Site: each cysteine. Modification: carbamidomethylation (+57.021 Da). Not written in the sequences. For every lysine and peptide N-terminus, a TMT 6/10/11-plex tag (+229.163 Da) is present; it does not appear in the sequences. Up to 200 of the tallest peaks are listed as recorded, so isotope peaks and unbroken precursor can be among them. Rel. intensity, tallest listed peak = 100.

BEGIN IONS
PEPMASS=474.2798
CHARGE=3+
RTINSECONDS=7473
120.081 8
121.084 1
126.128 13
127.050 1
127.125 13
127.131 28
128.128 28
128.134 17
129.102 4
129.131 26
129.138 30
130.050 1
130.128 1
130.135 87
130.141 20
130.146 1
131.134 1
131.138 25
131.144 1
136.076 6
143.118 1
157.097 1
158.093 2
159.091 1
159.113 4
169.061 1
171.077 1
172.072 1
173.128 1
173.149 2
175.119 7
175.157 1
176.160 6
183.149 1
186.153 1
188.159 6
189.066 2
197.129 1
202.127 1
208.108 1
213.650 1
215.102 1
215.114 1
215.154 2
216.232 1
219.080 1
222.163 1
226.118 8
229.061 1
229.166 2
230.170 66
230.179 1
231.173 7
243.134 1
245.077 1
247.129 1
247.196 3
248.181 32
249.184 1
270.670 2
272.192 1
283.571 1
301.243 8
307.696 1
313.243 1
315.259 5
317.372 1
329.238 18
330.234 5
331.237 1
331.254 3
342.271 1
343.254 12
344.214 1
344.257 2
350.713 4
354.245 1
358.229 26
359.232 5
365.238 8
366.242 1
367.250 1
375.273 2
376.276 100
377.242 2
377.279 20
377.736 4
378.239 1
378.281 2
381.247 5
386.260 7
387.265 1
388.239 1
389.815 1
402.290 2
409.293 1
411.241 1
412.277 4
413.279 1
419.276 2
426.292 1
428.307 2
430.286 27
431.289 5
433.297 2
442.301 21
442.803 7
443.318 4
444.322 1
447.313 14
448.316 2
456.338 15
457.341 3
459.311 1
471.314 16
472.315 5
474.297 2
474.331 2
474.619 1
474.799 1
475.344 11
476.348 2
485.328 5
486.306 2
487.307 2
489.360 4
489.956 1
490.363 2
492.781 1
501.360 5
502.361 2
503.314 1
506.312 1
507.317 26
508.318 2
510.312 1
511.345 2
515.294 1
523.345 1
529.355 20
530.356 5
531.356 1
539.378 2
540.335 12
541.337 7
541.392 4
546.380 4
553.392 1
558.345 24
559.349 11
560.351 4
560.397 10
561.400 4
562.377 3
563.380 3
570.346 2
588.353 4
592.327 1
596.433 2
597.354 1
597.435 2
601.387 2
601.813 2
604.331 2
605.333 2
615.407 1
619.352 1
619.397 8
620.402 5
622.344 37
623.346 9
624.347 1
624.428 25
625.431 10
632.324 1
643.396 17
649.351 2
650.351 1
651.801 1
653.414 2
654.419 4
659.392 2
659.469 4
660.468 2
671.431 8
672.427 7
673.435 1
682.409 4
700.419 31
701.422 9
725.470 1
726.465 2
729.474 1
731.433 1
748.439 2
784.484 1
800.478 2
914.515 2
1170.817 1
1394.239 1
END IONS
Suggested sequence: VTVNGVDMK, 99%
Mods: only the fixed ones
Formula: C56[13C]8H111N13[15N]2O18S
Explained intensity: 57%
Backbone bonds with an ion: 8 of 8
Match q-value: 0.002
From protein: IgGFc-binding protein (FCGBP, Q9Y6R7)
Taxon: Homo sapiens
Residues whose order the peaks leave open: none
Fragment assignments: [(376.276, "y1"), (130.135, "reporter ion"), (230.170, "cleaved tag"), (622.344, "y3"), (700.419, "b5"), (129.138, "reporter ion"), (128.128, "reporter ion"), (127.131, "reporter ion"), (430.286, "b2"), (129.131, "reporter ion"), (507.317, "y2"), (131.138, "reporter ion"), (529.355, "b3"), (130.141, "reporter ion"), (377.279, "y1 isotope"), (329.238, "b1"), (643.396, "b4"), (128.134, "reporter ion"), (126.128, "reporter ion"), (127.125, "reporter ion"), (623.346, "y3 isotope"), (701.422, "b5 isotope"), (301.243, "a1"), (672.427, "a5"), (231.173, "cleaved tag isotope"), (530.356, "b3 isotope"), (501.360, "a3"), (431.289, "b2 isotope"), (412.277, "b2-H2O"), (682.409, "b5-H2O"), (508.318, "y2 isotope"), (604.331, "y3-H2O"), (378.281, "y1 2nd isotope"), (914.515, "b7"), (511.345, "b3-H2O"), (402.290, "a2"), (502.361, "a3 isotope"), (605.333, "y3-H2O isotope"), (673.435, "a5 isotope"), (615.407, "a4"), (531.356, "b3 2nd isotope"), (624.347, "y3 2nd isotope"), (131.134, "reporter ion"), (413.279, "b2-H2O isotope"), (130.128, "reporter ion"), (131.144, "reporter ion"), (130.146, "reporter ion")]
Another precursor seems to contribute: QISLEGSVK [z=3] - b2 471.314, y2 475.344, b3 558.345, y3 562.377, y4 619.397, b4 671.431, y5 748.439

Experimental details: Biological source: Homo sapiens. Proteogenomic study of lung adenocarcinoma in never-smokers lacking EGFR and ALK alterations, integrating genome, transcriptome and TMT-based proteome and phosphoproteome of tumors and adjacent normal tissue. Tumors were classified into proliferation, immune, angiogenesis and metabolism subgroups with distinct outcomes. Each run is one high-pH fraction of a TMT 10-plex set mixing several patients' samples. Conditions of this sample: material: lung tissue; clinical group: never-smoker lung adenocarcinoma without EGFR or ALK alteration; extract: tryptic peptides, high-pH reversed-phase fraction, global proteome; fraction: 4. Protease: trypsin. The fragmentation method was HCD, and the measurements were made on Q Exactive.